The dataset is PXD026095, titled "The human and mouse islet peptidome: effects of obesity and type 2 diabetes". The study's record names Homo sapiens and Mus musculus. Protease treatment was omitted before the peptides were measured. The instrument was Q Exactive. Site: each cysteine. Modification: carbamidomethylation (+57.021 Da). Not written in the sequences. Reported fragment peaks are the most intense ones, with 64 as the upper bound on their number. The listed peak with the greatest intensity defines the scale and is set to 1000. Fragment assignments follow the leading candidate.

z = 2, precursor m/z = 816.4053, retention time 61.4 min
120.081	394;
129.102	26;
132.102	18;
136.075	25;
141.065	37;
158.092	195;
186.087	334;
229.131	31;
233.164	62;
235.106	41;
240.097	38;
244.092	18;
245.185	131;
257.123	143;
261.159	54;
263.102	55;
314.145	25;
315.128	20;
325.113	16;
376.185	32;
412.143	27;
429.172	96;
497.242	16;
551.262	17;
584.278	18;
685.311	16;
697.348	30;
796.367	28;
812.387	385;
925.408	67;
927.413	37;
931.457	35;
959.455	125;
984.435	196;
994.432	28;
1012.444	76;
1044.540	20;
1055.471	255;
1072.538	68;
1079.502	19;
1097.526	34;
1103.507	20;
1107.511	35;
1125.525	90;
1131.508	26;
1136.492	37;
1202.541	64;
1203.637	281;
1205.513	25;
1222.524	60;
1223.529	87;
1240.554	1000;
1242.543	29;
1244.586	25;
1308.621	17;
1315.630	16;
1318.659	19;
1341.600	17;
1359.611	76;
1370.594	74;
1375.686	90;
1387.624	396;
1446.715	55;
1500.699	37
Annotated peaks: y1 +L (132.102), y2 +L (245.185), y10 (1203.637), y11 +D (1318.659), y12 +G (1375.686), y13 +A (1446.715), b2 +NA (186.087), b3 +A (257.123), b4 +G (314.145), b5 +D (429.172), b8 +PNR (796.367), b9 +E (925.408), b10 +S (1012.444), b11 +L (1125.525), b12 +D (1240.554), b13 +F (1387.624), b14 +L (1500.699), b3-NH3 (240.097), b5-NH3 (412.143), b10-H2O (994.432), b11-H2O (1107.511), b12-NH3 (1223.529), b13-NH3 (1370.594), b13-H2O++ (685.311), a2 (158.092), a3 (229.131), a11 (1097.526), internal-FL-CO (233.164), internal-DF-CO (235.106), internal-AGD (244.092), internal-FL (261.159), internal-DF (263.102), internal-AAGD (315.128), internal-LDF (376.185), internal-PNRE (497.242), internal-PNRES (584.278), Imm-F (120.081)
Possible sequences:
1) NAAGDPNRESLDFLL	0.99
Share of listed intensity explained: 71%
Backbone bonds with an ion: 11 of 14
Taxon: Mus musculus
Neutral mass: 1630.796 Da
Residues whose order the peaks leave open: N1-A2, P6-R8